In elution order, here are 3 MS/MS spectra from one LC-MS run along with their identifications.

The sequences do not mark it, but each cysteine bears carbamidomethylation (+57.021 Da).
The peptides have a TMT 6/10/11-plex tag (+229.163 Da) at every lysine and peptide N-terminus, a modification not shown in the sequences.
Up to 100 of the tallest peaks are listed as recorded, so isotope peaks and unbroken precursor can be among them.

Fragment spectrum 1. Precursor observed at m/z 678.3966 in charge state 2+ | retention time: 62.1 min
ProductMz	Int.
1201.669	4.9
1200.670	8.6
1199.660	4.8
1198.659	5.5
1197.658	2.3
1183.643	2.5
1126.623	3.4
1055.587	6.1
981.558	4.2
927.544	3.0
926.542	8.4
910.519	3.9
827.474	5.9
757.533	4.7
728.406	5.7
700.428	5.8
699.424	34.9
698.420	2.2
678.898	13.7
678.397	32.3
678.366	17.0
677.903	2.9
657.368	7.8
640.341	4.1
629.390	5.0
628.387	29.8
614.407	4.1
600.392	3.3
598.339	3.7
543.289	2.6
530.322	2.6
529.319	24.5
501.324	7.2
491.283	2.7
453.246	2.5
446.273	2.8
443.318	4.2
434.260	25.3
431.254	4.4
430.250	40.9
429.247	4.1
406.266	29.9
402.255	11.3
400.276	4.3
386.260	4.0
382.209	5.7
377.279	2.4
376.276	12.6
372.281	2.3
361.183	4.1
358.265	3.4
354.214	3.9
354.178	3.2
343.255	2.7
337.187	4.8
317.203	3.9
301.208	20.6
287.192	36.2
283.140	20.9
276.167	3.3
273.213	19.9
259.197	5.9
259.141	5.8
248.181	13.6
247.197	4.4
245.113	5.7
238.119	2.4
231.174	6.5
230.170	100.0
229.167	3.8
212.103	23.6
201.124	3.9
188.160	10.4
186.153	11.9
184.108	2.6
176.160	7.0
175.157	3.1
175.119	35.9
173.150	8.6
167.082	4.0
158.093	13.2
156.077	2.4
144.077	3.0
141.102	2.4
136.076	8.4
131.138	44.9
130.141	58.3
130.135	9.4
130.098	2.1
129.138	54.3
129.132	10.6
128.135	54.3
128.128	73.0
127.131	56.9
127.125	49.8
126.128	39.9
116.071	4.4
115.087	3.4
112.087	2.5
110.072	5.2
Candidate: AEVVAPNAVTR [0.99]
Fragment annotation:
175.12: y1
276.17: y2
446.27: y4
657.37: y6
728.41: y7
827.47: y8
926.54: y9
1055.59: y10
301.21: b1
430.25: b2
529.32: b3
628.39: b4
699.42: b5
910.52: b7
981.56: b8
158.09: y1-NH3
259.14: y2-NH3
429.25: y4-NH3
543.29: y5-NH3
640.34: y6-NH3
273.21: a1
402.26: a2
501.32: a3
600.39: a4
678.40: precursor++
283.14: int(APN)
354.18: int(APNA)
382.21: int(VAPN)
112.09: immonium R-NH3
230.17: whole tag
126.13: tag reporter
127.13: tag reporter
127.13: tag reporter
128.13: tag reporter
128.14: tag reporter
129.13: tag reporter
129.14: tag reporter
130.14: tag reporter
130.14: tag reporter
131.14: tag reporter
231.17: whole tag iso1
431.25: b2 iso1
530.32: b3 iso1
629.39: b4 iso1
678.90: precursor++ iso1
700.43: b5 iso1
927.54: y9 iso1

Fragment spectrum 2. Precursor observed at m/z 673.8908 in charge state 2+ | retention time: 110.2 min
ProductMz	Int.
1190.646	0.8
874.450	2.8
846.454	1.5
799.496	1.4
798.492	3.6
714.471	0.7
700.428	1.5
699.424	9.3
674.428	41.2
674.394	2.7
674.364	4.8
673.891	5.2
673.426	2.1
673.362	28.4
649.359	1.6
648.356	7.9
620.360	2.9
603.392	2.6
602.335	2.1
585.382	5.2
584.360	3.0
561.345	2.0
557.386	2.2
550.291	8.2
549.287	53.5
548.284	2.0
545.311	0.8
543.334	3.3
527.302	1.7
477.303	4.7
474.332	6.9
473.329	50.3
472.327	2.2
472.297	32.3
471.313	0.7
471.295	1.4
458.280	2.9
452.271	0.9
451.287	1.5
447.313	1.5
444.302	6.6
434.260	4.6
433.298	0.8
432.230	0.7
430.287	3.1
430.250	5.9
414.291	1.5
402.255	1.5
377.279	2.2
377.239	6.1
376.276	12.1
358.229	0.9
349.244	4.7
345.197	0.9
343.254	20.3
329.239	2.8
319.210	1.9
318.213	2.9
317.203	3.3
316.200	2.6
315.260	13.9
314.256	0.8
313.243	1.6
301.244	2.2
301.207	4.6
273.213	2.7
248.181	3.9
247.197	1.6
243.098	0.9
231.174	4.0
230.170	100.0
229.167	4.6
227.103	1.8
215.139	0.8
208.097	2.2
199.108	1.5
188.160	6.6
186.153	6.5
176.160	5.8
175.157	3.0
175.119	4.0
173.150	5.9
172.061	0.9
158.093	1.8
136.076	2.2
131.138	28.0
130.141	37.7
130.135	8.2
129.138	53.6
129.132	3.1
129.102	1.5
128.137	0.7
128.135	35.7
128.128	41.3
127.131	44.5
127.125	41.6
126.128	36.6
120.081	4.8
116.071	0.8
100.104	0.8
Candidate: FGDVPEPK [0.99]
Fragment annotation:
376.28: y1
473.33: y2
699.42: y4
798.49: y5
377.24: b1
434.26: b2
549.29: b3
648.36: b4
874.45: b6
584.36: y3-H2O
349.24: a1
620.36: a4
846.45: a6
673.89: precursor++
120.08: immonium F
230.17: whole tag
126.13: tag reporter
127.13: tag reporter
127.13: tag reporter
128.13: tag reporter
128.14: tag reporter
128.14: tag reporter
129.13: tag reporter
129.14: tag reporter
130.14: tag reporter
130.14: tag reporter
131.14: tag reporter
231.17: whole tag iso1
377.28: y1 iso1
474.33: y2 iso1
550.29: b3 iso1
649.36: b4 iso1
674.39: precursor++ iso1
700.43: y4 iso1
799.50: y5 iso1

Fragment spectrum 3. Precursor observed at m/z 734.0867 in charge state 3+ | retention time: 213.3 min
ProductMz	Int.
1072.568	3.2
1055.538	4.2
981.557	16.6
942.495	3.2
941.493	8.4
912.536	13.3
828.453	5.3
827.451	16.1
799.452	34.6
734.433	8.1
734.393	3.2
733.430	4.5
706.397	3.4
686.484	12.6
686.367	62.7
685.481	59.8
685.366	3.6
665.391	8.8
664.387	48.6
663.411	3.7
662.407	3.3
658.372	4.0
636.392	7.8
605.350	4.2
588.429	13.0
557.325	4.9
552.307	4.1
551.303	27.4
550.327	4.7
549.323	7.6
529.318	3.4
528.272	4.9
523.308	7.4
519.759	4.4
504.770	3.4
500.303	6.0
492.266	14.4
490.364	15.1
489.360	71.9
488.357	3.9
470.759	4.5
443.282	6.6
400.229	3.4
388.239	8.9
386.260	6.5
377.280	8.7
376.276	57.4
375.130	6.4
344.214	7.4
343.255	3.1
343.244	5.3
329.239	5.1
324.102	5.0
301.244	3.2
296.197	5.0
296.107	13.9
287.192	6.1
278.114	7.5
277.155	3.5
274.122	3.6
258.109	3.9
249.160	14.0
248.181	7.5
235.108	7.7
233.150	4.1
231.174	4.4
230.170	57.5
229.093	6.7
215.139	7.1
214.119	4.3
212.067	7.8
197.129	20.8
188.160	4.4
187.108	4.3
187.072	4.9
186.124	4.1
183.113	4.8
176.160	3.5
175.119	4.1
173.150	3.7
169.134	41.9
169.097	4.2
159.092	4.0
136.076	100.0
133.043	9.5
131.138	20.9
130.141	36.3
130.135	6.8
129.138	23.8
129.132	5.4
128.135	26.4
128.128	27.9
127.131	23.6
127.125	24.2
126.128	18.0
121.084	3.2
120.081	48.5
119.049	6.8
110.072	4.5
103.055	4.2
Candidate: GTYLYNNVDFVPVLK [0.99]
Fragment annotation:
376.28: y1
489.36: y2
588.43: y3
685.48: y4
343.24: y4++
287.19: b1
388.24: b2
551.30: b3
664.39: b4
827.45: b5
941.49: b6
1055.54: b7
523.31: a3
636.39: a4
169.13: int(VP-CO)
186.12: int(NV-CO)
197.13: int(VP)
214.12: int(NV)
229.09: int(NN)
249.16: int(YL-CO)
277.16: int(YL)
278.11: int(YN)
296.20: int(VPV)
120.08: immonium F
136.08: immonium Y
230.17: whole tag
126.13: tag reporter
127.13: tag reporter
127.13: tag reporter
128.13: tag reporter
128.14: tag reporter
129.13: tag reporter
129.14: tag reporter
130.14: tag reporter
130.14: tag reporter
131.14: tag reporter
121.08: immonium F iso1
231.17: whole tag iso1
377.28: y1 iso1
490.36: y2 iso1
552.31: b3 iso1
665.39: b4 iso1
686.48: y4 iso1
828.45: b5 iso1
942.50: b6 iso1
Looks chimeric with: NVGGEILCYIT (2+), giving y2 233.15, b2 443.28, b3 500.30, b4 557.33, b5 686.37, b6 799.45, b7 912.54, b8 1072.57

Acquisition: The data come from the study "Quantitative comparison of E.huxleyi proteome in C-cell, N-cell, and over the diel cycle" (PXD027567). The sample originates from Emiliania huxleyi. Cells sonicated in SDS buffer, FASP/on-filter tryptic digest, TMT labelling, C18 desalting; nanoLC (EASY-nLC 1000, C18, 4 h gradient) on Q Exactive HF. Protease: trypsin. The instrument was Q Exactive HF, and the fragmentation method was HCD.